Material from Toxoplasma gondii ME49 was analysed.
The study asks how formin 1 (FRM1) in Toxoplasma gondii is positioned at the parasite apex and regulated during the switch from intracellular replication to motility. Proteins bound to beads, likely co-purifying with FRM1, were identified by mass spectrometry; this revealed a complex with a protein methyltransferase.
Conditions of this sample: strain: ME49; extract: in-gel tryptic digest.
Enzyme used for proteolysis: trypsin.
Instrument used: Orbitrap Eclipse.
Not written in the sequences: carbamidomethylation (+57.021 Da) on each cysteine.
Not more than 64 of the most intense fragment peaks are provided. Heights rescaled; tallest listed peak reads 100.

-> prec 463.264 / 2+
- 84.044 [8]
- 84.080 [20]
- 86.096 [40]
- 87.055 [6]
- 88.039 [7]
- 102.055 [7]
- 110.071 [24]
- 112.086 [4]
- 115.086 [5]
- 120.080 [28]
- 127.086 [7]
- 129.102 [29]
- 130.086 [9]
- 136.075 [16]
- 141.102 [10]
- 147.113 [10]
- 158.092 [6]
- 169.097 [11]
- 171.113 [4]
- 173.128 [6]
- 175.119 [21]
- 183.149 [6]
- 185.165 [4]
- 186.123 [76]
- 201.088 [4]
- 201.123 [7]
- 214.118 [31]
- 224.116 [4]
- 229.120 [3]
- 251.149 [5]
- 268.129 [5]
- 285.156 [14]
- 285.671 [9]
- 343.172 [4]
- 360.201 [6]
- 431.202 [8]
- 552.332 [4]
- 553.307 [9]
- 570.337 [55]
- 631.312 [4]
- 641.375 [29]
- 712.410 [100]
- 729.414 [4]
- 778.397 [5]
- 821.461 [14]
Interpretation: NVAAPLGGAR - secure, 99%
Mods: none; Bond coverage: 5 of 9; From protein: U3 small nucleolar RNA-associated protein 6 protein (TGME49_253520, S8GIZ1); Protein's organism: Toxoplasma gondii; Measured neutral mass: 924.513 Da
Interpreted peaks:
mz,ion
86.10,immonium L/I
87.06,a(1)
112.09,immonium R-17
141.10,AP-28 internal
158.09,y(1)-17
169.10,AP internal
171.11,VA internal
175.12,y(1)
186.12,a(2)
214.12,b(2)
268.13,b(3)-17
285.16,b(3)
285.67,y(6)^2
343.17,y(4)-17
360.20,y(4)
553.31,y(6)-17
570.34,y(6)
641.38,y(7)
712.41,y(8)